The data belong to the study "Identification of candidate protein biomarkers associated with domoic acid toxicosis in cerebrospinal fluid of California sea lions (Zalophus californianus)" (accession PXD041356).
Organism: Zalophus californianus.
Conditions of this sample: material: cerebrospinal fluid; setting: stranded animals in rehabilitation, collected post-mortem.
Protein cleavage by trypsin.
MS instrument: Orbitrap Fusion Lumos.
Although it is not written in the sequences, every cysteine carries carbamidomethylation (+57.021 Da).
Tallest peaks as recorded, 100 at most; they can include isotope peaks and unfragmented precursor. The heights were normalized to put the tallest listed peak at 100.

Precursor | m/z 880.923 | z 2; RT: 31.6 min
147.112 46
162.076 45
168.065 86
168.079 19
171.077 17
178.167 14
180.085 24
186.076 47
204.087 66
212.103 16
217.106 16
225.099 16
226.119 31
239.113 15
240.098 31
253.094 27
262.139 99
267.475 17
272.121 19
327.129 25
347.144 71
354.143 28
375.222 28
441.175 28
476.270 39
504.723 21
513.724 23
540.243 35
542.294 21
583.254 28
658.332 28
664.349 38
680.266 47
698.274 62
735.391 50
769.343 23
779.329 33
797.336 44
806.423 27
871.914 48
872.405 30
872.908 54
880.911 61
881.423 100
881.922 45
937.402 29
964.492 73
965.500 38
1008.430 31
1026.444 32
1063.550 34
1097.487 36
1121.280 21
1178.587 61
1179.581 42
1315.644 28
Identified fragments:
y1	147.112
y2	262.139
y3	375.222
y4	476.270
y6	664.349
y7	735.391
y8	806.423
y10	964.492
y11	1063.550
y12	1178.587
y13	1315.644
y13^2+	658.332
b6	698.274
b7	797.336
b10	1026.444
b10^2+	513.724
b11	1097.487
b2-H2O	240.098
b3-H2O	327.129
b6-H2O	680.266
b7-H2O	779.329
b9-H2O	937.402
b10-H2O	1008.430
b10-H2O^2+	504.723
b11-H2O^2+	540.243
a7	769.343
precursor-H2O^2+	871.914
precursor-NH3^2+	872.405
precursor^2+	880.911
internal HD-CO	225.099
internal TH	239.113
internal HD	253.094
internal STHD	441.175
precursor-NH3^2+ iso1	872.908
y10 iso1	965.500
y12 iso1	1179.581
Likeliest peptide: EQSTHDVSAAASTTIDK
Conf.: confident
Other contenders: none close
Modifications: none
Formula: C71H117N21O31
Theoretical neutral mass: 1759.8224 Da
Bonds covered: 11 of 16
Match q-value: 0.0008
Source protein: Neurocan core protein (NCAN, A0A6J2C5Y8)
Position in protein: 23-39
Cleavage: one end was not made by the enzyme
Order not fixed by the main ion series: E1-T4, S8-A9, S12-T13